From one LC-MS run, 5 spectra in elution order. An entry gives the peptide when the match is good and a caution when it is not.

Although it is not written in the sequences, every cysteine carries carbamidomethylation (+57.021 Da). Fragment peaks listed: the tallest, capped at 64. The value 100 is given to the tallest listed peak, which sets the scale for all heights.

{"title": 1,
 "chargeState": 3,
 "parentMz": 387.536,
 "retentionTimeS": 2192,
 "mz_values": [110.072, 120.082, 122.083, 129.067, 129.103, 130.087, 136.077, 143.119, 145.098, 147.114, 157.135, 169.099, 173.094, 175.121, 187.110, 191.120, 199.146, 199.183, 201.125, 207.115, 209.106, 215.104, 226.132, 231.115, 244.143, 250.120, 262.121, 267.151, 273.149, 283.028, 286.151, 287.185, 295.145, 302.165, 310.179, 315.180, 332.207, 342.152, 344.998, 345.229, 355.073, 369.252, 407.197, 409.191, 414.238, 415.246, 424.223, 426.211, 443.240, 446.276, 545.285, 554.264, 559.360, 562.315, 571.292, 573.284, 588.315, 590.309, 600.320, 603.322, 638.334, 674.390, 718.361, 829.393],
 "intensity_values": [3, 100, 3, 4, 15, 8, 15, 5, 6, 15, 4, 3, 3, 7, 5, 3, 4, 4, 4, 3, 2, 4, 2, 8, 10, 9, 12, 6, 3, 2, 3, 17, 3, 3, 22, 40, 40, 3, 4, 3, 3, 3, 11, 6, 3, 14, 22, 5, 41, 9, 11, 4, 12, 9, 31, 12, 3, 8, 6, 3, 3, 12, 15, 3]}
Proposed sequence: RSAQFFNYK (99%)
PTMs: none
Protein: Procollagen-lysine,2-oxoglutarate 5-dioxygenase 1 (PLOD1, Q02809)
Protein's organism: Homo sapiens
Neutral mass: 1159.586 Da
Annotation:
* 147.11 = y1
* 310.18 = y2
* 424.22 = y3
* 571.29 = y4
* 286.15 = y4^2
* 718.36 = y5
* 244.14 = b2
* 315.18 = b3
* 443.24 = b4
* 590.31 = b5
* 426.21 = b7^2
* 129.10 = y1-18
* 130.09 = y1-17
* 407.20 = y3-17
* 554.26 = y4-17
* 829.39 = y6-17
* 226.13 = b2-18
* 573.28 = b5-17
* 287.19 = a3
* 415.25 = a4
* 562.32 = a5
* 262.12 = internal-FN
* 267.15 = internal-FF-28
* 295.15 = internal-FF
* 409.19 = internal-FFN
* 120.08 = imm(F)
* 136.08 = imm(Y)

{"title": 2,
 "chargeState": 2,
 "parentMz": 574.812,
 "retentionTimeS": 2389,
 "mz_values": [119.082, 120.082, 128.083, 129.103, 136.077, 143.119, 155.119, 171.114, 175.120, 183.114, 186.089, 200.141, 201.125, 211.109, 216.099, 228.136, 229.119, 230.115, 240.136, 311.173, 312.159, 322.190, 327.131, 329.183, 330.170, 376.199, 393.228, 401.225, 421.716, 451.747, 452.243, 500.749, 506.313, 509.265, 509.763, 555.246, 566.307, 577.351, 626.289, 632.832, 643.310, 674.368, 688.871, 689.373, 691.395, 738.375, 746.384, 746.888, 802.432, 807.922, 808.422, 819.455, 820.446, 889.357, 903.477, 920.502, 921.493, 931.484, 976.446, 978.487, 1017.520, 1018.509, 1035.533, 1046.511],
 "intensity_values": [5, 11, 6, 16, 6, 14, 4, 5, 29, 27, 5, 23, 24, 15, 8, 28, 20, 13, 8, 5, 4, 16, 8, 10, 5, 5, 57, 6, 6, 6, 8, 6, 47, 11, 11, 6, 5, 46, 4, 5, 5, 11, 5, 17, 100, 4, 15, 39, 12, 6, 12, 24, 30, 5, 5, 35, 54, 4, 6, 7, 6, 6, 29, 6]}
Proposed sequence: LNTQ(deam)NAIAFR (70%) or LN(deam)TQNAIAFR (30%)
The site of the modification is ambiguous.
Protein: Acetylcholinesterase collagenic tail peptide (COLQ, Q9Y215)
Protein's organism: Homo sapiens
Neutral mass: 1147.609 Da
Annotation under the best match:
* 175.12 = y1
* 322.19 = y2
* 393.23 = y3
* 506.31 = y4
* 577.35 = y5
* 691.40 = y6
* 820.45 = y7
* 921.49 = y8
* 1035.53 = y9
* 228.14 = b2
* 329.18 = b3
* 643.31 = b6
* 376.20 = y3-17
* 674.37 = y6-17
* 903.48 = y8-18
* 452.24 = y8-18^2
* 1017.52 = y9-18
* 1018.51 = y9-17
* 509.27 = y9-18^2
* 211.11 = b2-17
* 311.17 = b3-18
* 312.16 = b3-17
* 555.25 = b5-17
* 626.29 = b6-17
* 200.14 = a2
* 186.09 = internal-NA
* 216.10 = internal-NT
* 120.08 = imm(F)
* 509.76 = y9-18^2 13C

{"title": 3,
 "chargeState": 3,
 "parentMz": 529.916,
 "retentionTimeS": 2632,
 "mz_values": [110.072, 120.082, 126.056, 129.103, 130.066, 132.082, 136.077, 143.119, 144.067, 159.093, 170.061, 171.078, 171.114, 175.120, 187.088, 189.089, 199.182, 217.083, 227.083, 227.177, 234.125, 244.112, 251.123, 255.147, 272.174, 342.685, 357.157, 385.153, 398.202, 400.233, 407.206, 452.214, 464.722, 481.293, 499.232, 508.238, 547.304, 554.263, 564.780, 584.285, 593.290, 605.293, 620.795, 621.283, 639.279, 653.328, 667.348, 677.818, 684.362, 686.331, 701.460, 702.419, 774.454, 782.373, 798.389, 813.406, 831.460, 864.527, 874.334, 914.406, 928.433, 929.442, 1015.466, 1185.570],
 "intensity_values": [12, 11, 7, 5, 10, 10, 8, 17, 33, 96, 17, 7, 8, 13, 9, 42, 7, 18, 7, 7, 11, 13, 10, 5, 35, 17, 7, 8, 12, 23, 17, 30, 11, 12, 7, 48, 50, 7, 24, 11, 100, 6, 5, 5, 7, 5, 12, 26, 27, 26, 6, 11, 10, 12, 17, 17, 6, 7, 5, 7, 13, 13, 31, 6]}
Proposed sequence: DTWGLSDEHFQPR (99%)
PTMs: none
Protein: Cartilage-associated protein (CRTAP, O75718)
Protein's organism: Homo sapiens
Neutral mass: 1586.726 Da
Annotation:
* 175.12 = y1
* 272.17 = y2
* 400.23 = y3
* 547.30 = y4
* 684.36 = y5
* 342.69 = y5^2
* 813.41 = y6
* 407.21 = y6^2
* 928.43 = y7
* 464.72 = y7^2
* 1015.47 = y8
* 508.24 = y8^2
* 564.78 = y9^2
* 1185.57 = y10
* 593.29 = y10^2
* 686.33 = y11^2
* 217.08 = b2
* 255.15 = y2-17
* 398.20 = y6-18^2
* 499.23 = y8-18^2
* 584.29 = y10-18^2
* 677.82 = y11-17^2
* 385.15 = b3-18
* 189.09 = a2
* 143.12 = internal-GL-28
* 171.11 = internal-GL
* 244.11 = internal-WG
* 110.07 = imm(H)
* 120.08 = imm(F)
* 159.09 = imm(W)
* 929.44 = y7 13C

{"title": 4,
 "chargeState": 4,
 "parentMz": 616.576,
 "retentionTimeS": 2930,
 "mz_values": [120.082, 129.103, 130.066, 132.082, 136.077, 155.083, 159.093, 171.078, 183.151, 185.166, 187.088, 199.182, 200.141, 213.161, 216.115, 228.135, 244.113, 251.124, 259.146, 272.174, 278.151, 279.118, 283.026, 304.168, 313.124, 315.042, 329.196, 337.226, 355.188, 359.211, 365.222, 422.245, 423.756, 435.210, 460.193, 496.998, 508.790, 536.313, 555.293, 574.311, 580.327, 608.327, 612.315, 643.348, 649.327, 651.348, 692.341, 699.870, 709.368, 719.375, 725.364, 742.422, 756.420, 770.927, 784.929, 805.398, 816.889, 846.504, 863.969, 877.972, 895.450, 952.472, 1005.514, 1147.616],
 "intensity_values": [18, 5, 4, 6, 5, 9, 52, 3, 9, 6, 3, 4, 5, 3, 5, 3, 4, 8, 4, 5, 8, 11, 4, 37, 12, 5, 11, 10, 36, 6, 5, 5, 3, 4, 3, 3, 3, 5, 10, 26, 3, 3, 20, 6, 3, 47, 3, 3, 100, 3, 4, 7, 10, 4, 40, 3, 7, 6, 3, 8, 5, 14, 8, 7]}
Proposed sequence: KGRPGPPGVPGM(ox)PGPIGWPGPEGPR (90%)
PTMs: oxidation on M12
Protein: Acetylcholinesterase collagenic tail peptide (COLQ, Q9Y215)
Protein's organism: Homo sapiens
Neutral mass: 2462.275 Da
Annotation:
* 272.17 = y2
* 329.20 = y3
* 555.29 = y5
* 278.15 = y5^2
* 612.32 = y6
* 709.37 = y7
* 355.19 = y7^2
* 895.45 = y8
* 952.47 = y9
* 846.50 = b9
* 423.76 = b9^2
* 1147.62 = b12
* 574.31 = b12^2
* 651.35 = b14^2
* 699.87 = b15^2
* 756.42 = b16^2
* 784.93 = b17^2
* 877.97 = b18^2
* 692.34 = y7-17
* 155.08 = internal-PG
* 216.12 = internal-GW-28
* 244.11 = internal-GW
* 365.22 = internal-PGPI
* 422.25 = internal-PGPIG
* 608.33 = internal-PGPIGW
* 159.09 = imm(W)

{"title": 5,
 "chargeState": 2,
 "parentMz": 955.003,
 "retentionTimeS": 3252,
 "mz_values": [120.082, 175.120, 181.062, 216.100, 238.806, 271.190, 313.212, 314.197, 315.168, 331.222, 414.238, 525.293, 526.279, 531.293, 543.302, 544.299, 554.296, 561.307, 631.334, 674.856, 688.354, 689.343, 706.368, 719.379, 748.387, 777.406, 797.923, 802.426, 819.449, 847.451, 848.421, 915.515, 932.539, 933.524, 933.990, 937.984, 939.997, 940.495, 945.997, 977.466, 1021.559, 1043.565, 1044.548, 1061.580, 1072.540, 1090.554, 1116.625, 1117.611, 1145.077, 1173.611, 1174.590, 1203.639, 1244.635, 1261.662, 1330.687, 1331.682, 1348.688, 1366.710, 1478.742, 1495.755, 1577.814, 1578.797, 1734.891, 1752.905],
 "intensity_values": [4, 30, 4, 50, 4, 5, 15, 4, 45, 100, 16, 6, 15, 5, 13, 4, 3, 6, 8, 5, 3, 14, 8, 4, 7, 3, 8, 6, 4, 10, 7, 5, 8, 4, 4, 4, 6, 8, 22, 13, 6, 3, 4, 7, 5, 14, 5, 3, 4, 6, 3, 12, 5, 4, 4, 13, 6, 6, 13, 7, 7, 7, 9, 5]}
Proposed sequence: SQVVFSAEELIYPDRR (99%)
PTMs: none
Protein: Procollagen-lysine,2-oxoglutarate 5-dioxygenase 1 (PLOD1, Q02809)
Protein's organism: Homo sapiens
Neutral mass: 1907.991 Da
Annotation:
* 175.12 = y1
* 331.22 = y2
* 543.30 = y4
* 706.37 = y5
* 819.45 = y6
* 932.54 = y7
* 1061.58 = y8
* 531.29 = y8^2
* 1261.66 = y10
* 631.33 = y10^2
* 1348.69 = y11
* 674.86 = y11^2
* 1495.76 = y12
* 748.39 = y12^2
* 797.92 = y13^2
* 847.45 = y14^2
* 216.10 = b2
* 315.17 = b3
* 414.24 = b4
* 561.31 = b5
* 719.38 = b7
* 848.42 = b8
* 977.47 = b9
* 1090.55 = b10
* 1203.64 = b11
* 1366.71 = b12
* 1578.80 = b14
* 1734.89 = b15
* 313.21 = y2-18
* 314.20 = y2-17
* 525.29 = y4-18
* 526.28 = y4-17
* 688.35 = y5-18
* 689.34 = y5-17
* 802.43 = y6-17
* 915.52 = y7-17
* 1043.57 = y8-18
* 1044.55 = y8-17
* 1173.61 = y9-17
* 1244.64 = y10-17
* 1330.69 = y11-18
* 1331.68 = y11-17
* 1478.74 = y12-17
* 1577.81 = y13-17
* 1072.54 = b10-18
* 946.00 = prec-18^2
* 120.08 = imm(F)

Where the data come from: The sample was obtained from Homo sapiens. The protein sample was treated with trypsin for digestion. The peptide ions were fragmented by HCD.